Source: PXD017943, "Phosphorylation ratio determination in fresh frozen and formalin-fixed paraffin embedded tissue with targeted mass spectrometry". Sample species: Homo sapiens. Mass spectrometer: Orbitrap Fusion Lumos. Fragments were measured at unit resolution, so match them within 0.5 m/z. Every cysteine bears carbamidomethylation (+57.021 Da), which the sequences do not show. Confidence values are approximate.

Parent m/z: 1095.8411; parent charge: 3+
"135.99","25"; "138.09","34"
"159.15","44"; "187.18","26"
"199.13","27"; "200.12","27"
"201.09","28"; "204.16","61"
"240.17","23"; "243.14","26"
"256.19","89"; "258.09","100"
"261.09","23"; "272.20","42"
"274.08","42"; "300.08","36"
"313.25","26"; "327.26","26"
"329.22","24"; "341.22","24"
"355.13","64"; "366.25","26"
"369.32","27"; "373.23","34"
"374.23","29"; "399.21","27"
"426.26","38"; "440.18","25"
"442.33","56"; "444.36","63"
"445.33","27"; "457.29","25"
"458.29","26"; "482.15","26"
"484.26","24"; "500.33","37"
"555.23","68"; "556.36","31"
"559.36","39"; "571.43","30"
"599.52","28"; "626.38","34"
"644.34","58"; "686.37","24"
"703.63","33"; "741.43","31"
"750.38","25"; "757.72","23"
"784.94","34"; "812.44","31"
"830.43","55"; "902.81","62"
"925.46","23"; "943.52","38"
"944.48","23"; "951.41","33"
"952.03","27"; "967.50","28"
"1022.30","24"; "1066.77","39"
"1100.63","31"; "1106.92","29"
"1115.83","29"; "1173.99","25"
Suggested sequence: no peptide assigned
Measured neutral mass: 3284.501 Da